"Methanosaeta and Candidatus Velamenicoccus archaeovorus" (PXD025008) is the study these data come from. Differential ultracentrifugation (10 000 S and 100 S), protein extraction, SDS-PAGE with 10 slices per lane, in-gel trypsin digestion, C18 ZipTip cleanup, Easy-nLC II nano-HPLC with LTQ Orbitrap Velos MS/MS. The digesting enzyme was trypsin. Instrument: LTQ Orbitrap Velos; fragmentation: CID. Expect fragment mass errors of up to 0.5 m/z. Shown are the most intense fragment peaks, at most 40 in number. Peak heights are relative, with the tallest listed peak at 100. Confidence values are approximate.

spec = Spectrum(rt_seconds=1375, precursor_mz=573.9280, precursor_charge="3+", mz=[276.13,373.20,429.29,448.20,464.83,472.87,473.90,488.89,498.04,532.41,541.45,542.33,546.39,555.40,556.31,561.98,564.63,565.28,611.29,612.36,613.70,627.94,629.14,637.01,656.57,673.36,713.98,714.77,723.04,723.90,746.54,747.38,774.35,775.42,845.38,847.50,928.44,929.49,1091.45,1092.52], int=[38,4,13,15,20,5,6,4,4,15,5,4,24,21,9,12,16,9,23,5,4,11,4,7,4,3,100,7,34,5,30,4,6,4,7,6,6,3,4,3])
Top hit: EVSGHHVEAYYGDTR, 99%
Formula: C74H106N22O26
Precursor mass error: -1.6 ppm
Bond coverage: 6 of 14
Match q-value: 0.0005
Order taken from the database: E1-V2, S3-E8, G12-D13, T14-R15
Peaks accounted for: y2 at 276.13, b8-H2O(2+) at 429.29, y4 at 448.20, b9-H2O(2+) at 464.83, b9(2+) at 473.90, b10-H2O(2+) at 546.39, b10(2+) at 555.40, y5 at 611.29, y5 iso1 at 612.36, b11-H2O(2+) at 627.94, b11(2+) at 637.01, b13-H2O(2+) at 713.98, b13(2+) at 723.04, y13(2+) at 746.54, y6 at 774.35, y6 iso1 at 775.42, y7 at 845.38, b9-H2O at 928.44, b9-H2O iso1 at 929.49, b10-H2O at 1091.45, b10-H2O iso1 at 1092.52